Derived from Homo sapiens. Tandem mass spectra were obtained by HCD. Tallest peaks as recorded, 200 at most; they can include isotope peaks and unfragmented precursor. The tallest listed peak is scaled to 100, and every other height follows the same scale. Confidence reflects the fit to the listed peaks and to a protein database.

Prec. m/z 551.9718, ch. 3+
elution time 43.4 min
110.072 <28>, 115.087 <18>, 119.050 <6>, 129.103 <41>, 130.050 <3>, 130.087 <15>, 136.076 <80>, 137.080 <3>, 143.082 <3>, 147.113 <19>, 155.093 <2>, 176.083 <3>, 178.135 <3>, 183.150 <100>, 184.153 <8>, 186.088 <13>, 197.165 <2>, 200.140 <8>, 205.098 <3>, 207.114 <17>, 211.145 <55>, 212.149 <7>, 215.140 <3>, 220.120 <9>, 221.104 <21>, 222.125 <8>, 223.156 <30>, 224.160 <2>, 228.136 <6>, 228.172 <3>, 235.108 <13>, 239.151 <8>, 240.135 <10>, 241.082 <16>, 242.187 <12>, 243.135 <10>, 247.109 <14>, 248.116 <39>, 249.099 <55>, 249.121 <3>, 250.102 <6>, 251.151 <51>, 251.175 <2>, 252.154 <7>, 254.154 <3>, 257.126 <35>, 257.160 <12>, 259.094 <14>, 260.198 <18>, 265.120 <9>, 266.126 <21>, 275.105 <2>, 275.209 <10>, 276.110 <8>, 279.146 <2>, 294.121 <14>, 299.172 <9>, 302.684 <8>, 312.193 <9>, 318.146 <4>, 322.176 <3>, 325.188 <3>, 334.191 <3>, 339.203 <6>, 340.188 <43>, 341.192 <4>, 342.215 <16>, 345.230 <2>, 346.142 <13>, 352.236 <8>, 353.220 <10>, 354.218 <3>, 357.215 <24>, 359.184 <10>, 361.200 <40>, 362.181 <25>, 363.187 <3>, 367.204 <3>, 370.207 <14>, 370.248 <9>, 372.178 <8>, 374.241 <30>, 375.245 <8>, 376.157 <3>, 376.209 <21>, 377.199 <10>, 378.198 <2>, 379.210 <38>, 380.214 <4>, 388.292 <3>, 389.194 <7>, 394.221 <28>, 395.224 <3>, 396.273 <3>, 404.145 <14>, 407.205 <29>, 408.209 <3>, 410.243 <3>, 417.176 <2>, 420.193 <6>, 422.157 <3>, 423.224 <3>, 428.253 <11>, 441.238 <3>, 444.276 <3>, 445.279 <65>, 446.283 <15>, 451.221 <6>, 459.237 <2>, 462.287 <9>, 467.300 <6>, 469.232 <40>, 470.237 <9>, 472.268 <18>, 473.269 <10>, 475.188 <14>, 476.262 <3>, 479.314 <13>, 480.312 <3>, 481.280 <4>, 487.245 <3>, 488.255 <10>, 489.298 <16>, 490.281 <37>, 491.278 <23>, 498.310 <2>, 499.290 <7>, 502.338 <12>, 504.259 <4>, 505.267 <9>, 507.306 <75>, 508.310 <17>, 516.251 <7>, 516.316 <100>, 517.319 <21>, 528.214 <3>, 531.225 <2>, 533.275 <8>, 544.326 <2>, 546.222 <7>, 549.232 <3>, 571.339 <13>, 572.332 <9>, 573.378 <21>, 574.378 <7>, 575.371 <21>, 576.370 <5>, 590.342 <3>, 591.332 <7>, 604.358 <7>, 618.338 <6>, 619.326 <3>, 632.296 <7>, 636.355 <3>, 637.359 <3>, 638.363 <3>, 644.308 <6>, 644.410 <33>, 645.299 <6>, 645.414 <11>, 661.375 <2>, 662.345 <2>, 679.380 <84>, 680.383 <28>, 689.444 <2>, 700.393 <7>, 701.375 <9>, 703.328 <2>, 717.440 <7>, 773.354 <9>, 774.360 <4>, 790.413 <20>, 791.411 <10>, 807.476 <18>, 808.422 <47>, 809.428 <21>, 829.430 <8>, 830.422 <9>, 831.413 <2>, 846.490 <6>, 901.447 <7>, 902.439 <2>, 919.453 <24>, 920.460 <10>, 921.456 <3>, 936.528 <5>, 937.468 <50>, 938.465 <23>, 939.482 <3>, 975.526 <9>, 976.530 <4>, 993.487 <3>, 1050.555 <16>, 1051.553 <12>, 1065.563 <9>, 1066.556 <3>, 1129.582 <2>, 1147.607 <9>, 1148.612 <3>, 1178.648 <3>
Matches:
1. KQHIPLEEYAANLK [0.99]
Mods: none
Elemental formula: C75H120N20O22
Calculated monoisotopic mass: 1652.8886 Da
Precursor error: +3.0 ppm
Matched intensity: 66%
Protein: Isoamyl acetate-hydrolyzing esterase 1 homolog (IAH1, Q2TAA2)
Protein positions: 99-112
Organism: Homo sapiens
Stretches of unproven order: K1-Q2
Identified fragments: 110.072 [imm(H)]; 115.087 [AA-CO internal]; 129.103 [y1-H2O]; 130.087 [y1-NH3]; 136.076 [imm(Y)]; 137.080 [imm(Y) iso1]; 143.082 [AA internal]; 147.113 [y1]; 183.150 [IP-CO internal]; 184.153 [IP-CO internal iso1]; 186.088 [AN internal]; 200.140 [NL-CO internal]; 207.114 [YA-CO internal]; 211.145 [IP internal]; 212.149 [IP internal iso1]; 215.140 [LE-CO internal]; 223.156 [HI-CO internal]; 224.160 [HI-CO internal iso1]; 228.136 [NL internal]; 235.108 [YA internal]; 239.151 [b2-H2O]; 240.135 [b2-NH3]; 241.082 [EE-H2O internal]; 242.187 [y2-H2O]; 243.135 [LE internal]; 251.151 [HI internal]; 252.154 [HI internal iso1]; 254.154 [b4++]; 257.126 [AAN internal]; 257.160 [b2]; 259.094 [EE internal]; 260.198 [y2]; 266.126 [QH internal]; 299.172 [ANL internal]; 302.684 [b5++]; 322.176 [PLE-H2O internal]; 340.188 [PLE internal]; 341.192 [PLE internal iso1]; 357.215 [y3-NH3]; 370.207 [AANL internal]; 372.178 [LEE internal]; 374.241 [y3]; 375.245 [y3 iso1]; 376.209 [b3-H2O]; 379.210 [QHI internal]; 380.214 [QHI internal iso1]; 394.221 [b3]; 395.224 [b3 iso1]; 404.145 [EEY-H2O internal]; 420.193 [YAAN internal]; 422.157 [EEY internal]; 428.253 [y4-NH3]; 445.279 [y4]; 446.283 [y4 iso1]; 469.232 [y8++]; 476.262 [QHIP internal]; 479.314 [a4]; 489.298 [b4-H2O]; 490.281 [b4-NH3]; 499.290 [y5-NH3]; 507.306 [b4]; 508.310 [b4 iso1]; 516.316 [y5]; 517.319 [y5 iso1]; 604.358 [b5]; 632.296 [PLEEY internal]; 679.380 [y6]; 680.383 [y6 iso1]; 689.444 [a6]; 703.328 [PLEEYA internal]; 717.440 [b6]; 790.413 [y7-H2O]; 791.411 [y7-H2O iso1]; 808.422 [y7]; 809.428 [y7 iso1]; 846.490 [b7]; 919.453 [y8-H2O]; 920.460 [y8-H2O iso1]; 921.456 [y8-H2O iso2]; 937.468 [y8]; 938.465 [y8 iso1]; 975.526 [b8]; 976.530 [b8 iso1]; 1050.555 [y9]; 1051.553 [y9 iso1]; 1147.607 [y10]; 1148.612 [y10 iso1]